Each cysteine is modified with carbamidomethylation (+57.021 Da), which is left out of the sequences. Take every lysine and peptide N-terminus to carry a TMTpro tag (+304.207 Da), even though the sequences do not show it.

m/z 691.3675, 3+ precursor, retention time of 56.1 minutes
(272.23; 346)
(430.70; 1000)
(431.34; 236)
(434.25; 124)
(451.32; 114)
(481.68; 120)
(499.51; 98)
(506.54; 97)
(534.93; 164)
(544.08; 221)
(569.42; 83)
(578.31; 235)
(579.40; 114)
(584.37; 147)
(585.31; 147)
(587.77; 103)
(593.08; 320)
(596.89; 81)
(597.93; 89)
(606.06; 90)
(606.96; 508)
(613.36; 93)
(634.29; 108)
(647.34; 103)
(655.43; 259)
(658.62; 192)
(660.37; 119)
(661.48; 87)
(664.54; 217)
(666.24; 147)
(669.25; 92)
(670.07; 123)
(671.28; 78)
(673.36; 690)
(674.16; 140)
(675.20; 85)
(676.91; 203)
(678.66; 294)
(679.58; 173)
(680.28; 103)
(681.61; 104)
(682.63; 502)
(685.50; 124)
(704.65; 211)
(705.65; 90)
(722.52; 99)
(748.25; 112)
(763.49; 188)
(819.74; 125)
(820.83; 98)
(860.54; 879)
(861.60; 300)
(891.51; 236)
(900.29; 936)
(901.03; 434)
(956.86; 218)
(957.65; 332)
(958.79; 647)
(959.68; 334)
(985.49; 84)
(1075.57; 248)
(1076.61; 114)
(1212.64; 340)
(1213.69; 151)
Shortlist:
1) EGSPGSQQHPPSQK 99%
Calculated monoisotopic mass: 2071.0944 Da; Share of listed intensity explained: 34%; Bonds covered: 7 of 13; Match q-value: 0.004; Neutral mass: 2071.081 Da
Assignments: {"y5++": 430.70, "b1+": 434.25, "y1+": 451.32, "b3+": 578.31, "b9-H2O++": 597.93, "b9++": 606.96, "b10++": 655.43, "y3+": 666.24, "precursor-H2O+++": 685.50, "y11++": 748.25, "y4+": 763.49, "y5+": 860.54, "y5+ iso1": 861.60, "b8+": 1075.57, "b8+ iso1": 1076.61, "b9+": 1212.64, "b9+ iso1": 1213.69}

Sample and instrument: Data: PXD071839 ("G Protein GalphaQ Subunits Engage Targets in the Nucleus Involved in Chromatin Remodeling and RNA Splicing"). Biological source: Homo sapiens. The sample: strain: HEK293A; material: cells; extract: streptavidin pulldown of biotinylated proteins; multiplexed conditions: Galphaq(Q209L)-TurboID, Galphaq(wild type)-TurboID, TurboID-CaaX control. Cleaved with trypsin. Run on Orbitrap Fusion, fragmented with CID. Fragment tolerance: 0.5 m/z.